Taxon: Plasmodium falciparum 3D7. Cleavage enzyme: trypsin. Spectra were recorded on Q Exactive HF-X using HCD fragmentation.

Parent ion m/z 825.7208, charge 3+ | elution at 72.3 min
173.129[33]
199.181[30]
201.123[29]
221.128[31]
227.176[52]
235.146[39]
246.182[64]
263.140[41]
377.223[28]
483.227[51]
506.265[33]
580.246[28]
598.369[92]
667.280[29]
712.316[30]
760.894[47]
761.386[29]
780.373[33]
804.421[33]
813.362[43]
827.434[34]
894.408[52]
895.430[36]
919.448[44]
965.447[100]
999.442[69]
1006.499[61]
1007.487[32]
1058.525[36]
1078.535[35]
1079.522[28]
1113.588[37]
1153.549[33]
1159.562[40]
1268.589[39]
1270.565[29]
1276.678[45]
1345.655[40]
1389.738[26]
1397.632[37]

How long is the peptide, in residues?
Residue count: 22.

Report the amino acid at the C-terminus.
V = valine.

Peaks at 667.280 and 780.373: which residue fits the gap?
The spacing of 113.093 matches leucine or isoleucine (L/I), whose residue mass is 113.084.

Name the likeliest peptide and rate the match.
AHNEQSLNALEDFSDGQIEMKV
Confidence in the match: 99%

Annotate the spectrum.
965.447: b9+, 246.182: y2+, 1006.499: y9+, 894.408: b8+, 483.227: b9++, 919.448: y8+, 1268.589: y11+, 1397.632: y12+, 1078.535: b10+, 780.373: b7+, 804.421: y7+, 173.129: internal-SL-CO, 1153.549: y10+, 506.265: y4+, 201.123: internal-SL, 667.280: b6+, 580.246: b5+, 377.223: y3+

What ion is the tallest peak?
The peak at m/z 965.447 belongs to b9+, i.e. the first 9 residues (AHNEQSLNA), charge 1+.

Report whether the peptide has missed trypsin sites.
1 in total, after K21.